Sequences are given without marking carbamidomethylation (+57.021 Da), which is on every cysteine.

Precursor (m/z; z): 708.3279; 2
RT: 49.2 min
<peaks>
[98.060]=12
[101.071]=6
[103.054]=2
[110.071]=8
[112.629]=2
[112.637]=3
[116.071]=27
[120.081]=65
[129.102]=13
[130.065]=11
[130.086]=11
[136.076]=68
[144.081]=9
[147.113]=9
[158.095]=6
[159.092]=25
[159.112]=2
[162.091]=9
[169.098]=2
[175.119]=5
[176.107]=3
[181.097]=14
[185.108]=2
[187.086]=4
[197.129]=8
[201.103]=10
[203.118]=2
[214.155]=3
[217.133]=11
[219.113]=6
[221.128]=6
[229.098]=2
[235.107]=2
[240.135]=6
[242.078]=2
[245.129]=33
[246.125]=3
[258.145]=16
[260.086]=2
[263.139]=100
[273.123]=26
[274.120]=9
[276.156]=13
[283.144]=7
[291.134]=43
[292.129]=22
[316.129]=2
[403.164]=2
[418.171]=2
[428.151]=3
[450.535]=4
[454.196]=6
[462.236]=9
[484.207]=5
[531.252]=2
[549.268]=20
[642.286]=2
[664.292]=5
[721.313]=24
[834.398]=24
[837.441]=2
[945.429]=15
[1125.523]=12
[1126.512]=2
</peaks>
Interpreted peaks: y1 = 147.113, y2 = 276.156, y3 = 462.236, y4 = 549.268, y5 = 664.292, y6 = 721.313, y7 = 834.398, y9 = 1125.523, b2 = 291.134, b3 = 454.196, y1-H2O = 129.102, y1-NH3 = 130.086, y2-H2O = 258.145, y4-H2O = 531.252, y8-NH3 = 945.429, b2-H2O = 273.123, a1 = 116.071, a2 = 263.139, int GDS-H2O = 242.078, int SW-CO = 246.125, int GDS = 260.086, int SW = 274.120, int YQ = 292.129, int WE = 316.129, int SWE = 403.164, imm. Q = 101.071, imm. F = 120.081, imm. Y = 136.076, imm. W = 159.092
Ranking:
  [+42.0106]-TFYQIGDSWEK	very high, 99%
Modified residues: acetylation on the N-terminus; Chemical formula: C66H90N14O21; Theoretical neutral mass: 1414.6405 Da; Mass error: +0.5 ppm; Explained intensity: 73%; Source protein: Fibronectin (FN1, P02751); Position in protein: 568-578; Organism: Homo sapiens; Neutral mass: 1414.641 Da; Order taken from the database: T1-F2

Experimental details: Source species: Homo sapiens. MS/MS fragmentation: HCD.